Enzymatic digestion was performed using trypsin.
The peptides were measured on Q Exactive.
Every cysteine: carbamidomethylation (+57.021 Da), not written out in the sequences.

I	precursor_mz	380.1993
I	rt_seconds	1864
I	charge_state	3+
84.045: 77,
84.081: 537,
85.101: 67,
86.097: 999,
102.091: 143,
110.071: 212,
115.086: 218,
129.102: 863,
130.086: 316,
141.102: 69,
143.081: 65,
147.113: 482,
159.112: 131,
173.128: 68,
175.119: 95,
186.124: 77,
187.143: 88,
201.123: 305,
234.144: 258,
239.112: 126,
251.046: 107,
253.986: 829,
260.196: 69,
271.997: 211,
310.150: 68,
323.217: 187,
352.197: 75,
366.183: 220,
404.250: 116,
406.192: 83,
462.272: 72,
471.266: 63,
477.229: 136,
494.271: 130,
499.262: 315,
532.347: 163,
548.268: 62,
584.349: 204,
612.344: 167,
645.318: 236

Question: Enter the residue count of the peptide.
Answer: The peptide is 12 residues long.

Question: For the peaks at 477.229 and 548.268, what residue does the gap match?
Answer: Gap: 71.039 | Match: alanine (A) | Residue mass: 71.037

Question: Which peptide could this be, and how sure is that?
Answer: {"AATHIPAAGDSK": 0.99}

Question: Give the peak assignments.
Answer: 147.11 y1, 234.14 y2, 406.19 y4, 477.23 y5, 548.27 y6, 645.32 y7, 143.08 b2, 494.27 b5, 129.10 y1-H2O, 130.09 y1-NH3, 115.09 a2, 310.15 int. ATH, 352.20 int. THI, 84.08 immonium K-NH3, 86.10 immonium L/I, 110.07 immonium H